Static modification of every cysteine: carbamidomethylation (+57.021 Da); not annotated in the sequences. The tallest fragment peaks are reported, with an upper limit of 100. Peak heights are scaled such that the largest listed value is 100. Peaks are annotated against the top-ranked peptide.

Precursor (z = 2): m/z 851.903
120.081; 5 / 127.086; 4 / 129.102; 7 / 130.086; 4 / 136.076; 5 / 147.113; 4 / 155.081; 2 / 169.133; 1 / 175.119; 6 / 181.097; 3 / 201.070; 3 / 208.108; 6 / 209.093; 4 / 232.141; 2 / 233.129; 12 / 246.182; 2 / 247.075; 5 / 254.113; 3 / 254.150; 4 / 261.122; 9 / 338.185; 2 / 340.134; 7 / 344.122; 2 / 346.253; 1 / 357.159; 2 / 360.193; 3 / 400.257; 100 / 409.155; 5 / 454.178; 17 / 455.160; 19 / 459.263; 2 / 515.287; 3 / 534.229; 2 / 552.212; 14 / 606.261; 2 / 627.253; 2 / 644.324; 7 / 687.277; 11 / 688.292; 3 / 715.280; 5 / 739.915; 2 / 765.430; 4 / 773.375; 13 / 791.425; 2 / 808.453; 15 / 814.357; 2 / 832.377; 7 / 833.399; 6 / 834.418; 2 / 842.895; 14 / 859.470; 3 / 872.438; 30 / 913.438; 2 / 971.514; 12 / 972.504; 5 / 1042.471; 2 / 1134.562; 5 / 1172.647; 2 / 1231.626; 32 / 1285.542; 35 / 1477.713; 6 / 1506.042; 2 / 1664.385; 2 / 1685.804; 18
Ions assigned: y_1 +K 147.11 | y_2 +V 246.18 | y_4 +PG 400.26 | y_5 +D 515.29 | y_6 +E 644.32 | y_7 +E 773.38 | y_8 +V 872.44 | y_9 +V 971.51 | y_10 +Y 1134.56 | y_11 +P 1231.63 | y_13 +MD 1477.71 | b_3 +QPM 357.16 | y_1-H2O 129.10 | y_1-NH3 130.09 | b_2-H2O 208.11 | b_2-NH3 209.09 | b_3-NH3 340.13 | b_4-H2O 454.18 | b_4-NH3 455.16 | b_5-NH3 552.21 | b_6-NH3 715.28 | b_7-NH3 814.36 | b_9-NH3 1042.47 | b_11-H2O 1285.54 | parent-H2O++ 842.90 | int PG-CO 127.09 | int PG 155.08 | int PY-CO 233.13 | int MD 247.08 | int PGV 254.15 | int PY 261.12 | int PYV 360.19 | int PYVV 459.26 | Imm-Y 136.08
Possible peptides:
1. QPMDPYVVEEDPGVK (confidence 0.99)
Backbone bonds with an ion: 12 of 14
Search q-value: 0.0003
Species: Enterobacter cloacae
Measured neutral mass: 1701.791 Da
Stretches of unproven order: Q1-P2, P12-G13

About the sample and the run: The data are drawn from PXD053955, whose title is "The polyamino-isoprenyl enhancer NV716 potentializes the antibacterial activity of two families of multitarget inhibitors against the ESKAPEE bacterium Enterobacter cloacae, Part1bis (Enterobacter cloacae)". The sample was sourced from Enterobacter cloacae. Recorded for this sample: strain: ATCC 23355; material: cell lysate; extract: streptavidin enrichment of click-labelled proteins. Proteolytic enzyme: trypsin. Acquired on Q Exactive Plus. The peak lists were processed by MaxQuant, which moves fragments of known charge to their 1+ m/z.